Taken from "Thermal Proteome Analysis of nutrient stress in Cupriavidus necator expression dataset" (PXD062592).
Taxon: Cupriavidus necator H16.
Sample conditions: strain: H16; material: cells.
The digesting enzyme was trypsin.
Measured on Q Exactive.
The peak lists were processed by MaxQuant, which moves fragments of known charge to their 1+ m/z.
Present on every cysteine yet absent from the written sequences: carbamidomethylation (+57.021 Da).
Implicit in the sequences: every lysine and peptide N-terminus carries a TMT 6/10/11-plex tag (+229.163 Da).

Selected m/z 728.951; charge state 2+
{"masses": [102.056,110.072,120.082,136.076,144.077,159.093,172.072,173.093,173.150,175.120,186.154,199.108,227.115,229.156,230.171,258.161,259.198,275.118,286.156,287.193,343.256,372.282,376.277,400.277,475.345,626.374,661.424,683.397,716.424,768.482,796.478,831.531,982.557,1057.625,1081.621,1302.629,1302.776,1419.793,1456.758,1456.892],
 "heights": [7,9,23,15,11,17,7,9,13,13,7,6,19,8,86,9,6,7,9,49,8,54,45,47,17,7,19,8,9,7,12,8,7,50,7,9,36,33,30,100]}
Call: GIPEGLWVK (firm)
Modified residues: only the fixed ones
Elemental formula: C64[13C]8H115N13[15N]2O16
Matched intensity: 68%
Bonds covered: 7 of 8
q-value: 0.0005
Protein match: Acetyl-coenzyme A carboxylase carboxyl transferase subunit beta (accD, Q0K8H8)
Species: Cupriavidus necator
Order taken from the database: P3-E4
Matched peaks:
1456.892 → precursor
230.171 → cleaved tag
372.282 → a2
1057.625 → y7
287.193 → b1
400.277 → b2
376.277 → y1
661.424 → y3
159.093 → W immonium
475.345 → y2
796.478 → b6
286.156 → int WV
258.161 → int WV-CO
831.531 → y5
683.397 → b5
768.482 → a6
1081.621 → b8
626.374 → b4
982.557 → b7
102.056 → E immonium
259.198 → a1